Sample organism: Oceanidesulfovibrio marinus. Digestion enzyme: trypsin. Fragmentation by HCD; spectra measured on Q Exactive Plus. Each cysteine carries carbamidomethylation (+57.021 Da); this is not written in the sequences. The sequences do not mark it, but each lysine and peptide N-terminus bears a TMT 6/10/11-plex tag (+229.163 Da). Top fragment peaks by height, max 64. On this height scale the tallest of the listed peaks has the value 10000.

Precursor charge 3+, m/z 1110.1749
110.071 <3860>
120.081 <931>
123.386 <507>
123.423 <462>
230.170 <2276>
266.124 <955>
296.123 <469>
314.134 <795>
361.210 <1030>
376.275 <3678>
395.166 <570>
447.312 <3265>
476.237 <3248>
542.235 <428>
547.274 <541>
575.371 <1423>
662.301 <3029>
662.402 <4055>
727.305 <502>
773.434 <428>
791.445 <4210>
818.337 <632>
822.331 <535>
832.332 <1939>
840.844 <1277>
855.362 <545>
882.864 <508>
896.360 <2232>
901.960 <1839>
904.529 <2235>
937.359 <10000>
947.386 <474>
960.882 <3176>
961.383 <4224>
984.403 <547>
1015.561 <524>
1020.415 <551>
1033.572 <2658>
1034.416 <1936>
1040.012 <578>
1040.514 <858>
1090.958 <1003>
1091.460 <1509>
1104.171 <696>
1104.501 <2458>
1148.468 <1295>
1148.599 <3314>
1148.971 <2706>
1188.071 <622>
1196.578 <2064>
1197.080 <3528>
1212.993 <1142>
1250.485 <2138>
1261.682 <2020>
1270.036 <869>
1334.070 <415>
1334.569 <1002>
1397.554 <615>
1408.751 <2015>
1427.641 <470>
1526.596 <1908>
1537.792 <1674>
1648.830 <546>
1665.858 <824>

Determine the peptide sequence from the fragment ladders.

With m/z 1110.1749 and charge 3+, the precursor has a neutral mass of 3327.503 Da.

With water plus a proton (19.018) as the starting point, the y ladder from the C-terminus reads:
y1 376.275: +357.257 = K(+229.16)
y2 447.312: +71.037 = A
y3 575.371: +128.059 = Q
y4 662.402: +87.031 = S
y5 791.445: +129.043 = E
y6 904.529: +113.084 = L/I
y7 1033.572: +129.043 = E
y8 1148.599: +115.027 = D
y9 1261.682: +113.083 = L/I
y10 1408.751: +147.069 = F
y11 1537.792: +129.041 = E
y12 1665.858: +128.066 = Q
Last y ion to MH+: 1662.65 = residues not identified by this step

b-ion ladder, read starting at the N-terminus, from a single proton (1.007):
b1 361.210: +360.203 = M with the terminal +229.16
b2 476.237: +115.027 = D
b3 547.274: +71.037 = A
b4 662.301: +115.027 = D
b5 822.331: +160.030 = C(+57.02)
b6 937.359: +115.028 = D
b7 1034.416: +97.057 = P
b9 1250.485: +216.069 = a gap that may be D + T, or E + S (this step gives no order)
b10 1397.554: +147.069 = F
b11 1526.596: +129.042 = E

Given the precursor mass, the b ion at 1526.596 and the y ion at 1665.858 break bonds that are 137.06 apart: H

Partial sequence: MDADCDP[216.069 Da]FEHQEFLDELESQAK. Leu and Ile weigh the same, so both are written L.

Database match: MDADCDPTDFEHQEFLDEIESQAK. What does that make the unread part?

Gap 216.069 -> TD (216.075)
The peptide's calculated mass is 3327.495 Da.

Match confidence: 0.99
What each peak is: 376.275 [y1] | 447.312 [y2] | 575.371 [y3] | 662.402 [y4] | 791.445 [y5] | 904.529 [y6] | 1033.572 [y7] | 1148.599 [y8] | 1261.682 [y9] | 1408.751 [y10] | 1537.792 [y11] | 1665.858 [y12] | 901.960 [y13 2+] | 1040.012 [y15 2+] | 1196.578 [y18 2+] | 361.210 [b1] | 476.237 [b2] | 547.274 [b3] | 662.301 [b4] | 822.331 [b5] | 937.359 [b6] | 1034.416 [b7] | 1250.485 [b9] | 1397.554 [b10] | 1526.596 [b11] | 832.332 [b12 2+] | 896.360 [b13 2+] | 960.882 [b14 2+] | 1090.958 [b16 2+] | 1148.468 [b17 2+] | 1212.993 [b18 2+] | 773.434 [y5-H2O] | 1015.561 [y7-H2O] | 1648.830 [y12-NH3] | 1188.071 [y18-NH3 2+] | 1104.171 [precursor-H2O 3+] | 1104.501 [precursor-NH3 3+] | 266.124 [internal HQ] | 296.123 [internal DPT-H2O] | 314.134 [internal DPT] | 395.166 [internal EHQ] | 542.235 [internal FEHQ] | 727.305 [internal PTDFEH] | 110.071 [Imm-H] | 120.081 [Imm-F] | 230.170 [cleaved tag] | 961.383 [b14 2+ 13C] | 1040.514 [y15 2+ 13C] | 1091.460 [b16 2+ 13C] | 1148.971 [b17 2+ 13C] | 1197.080 [y18 2+ 13C]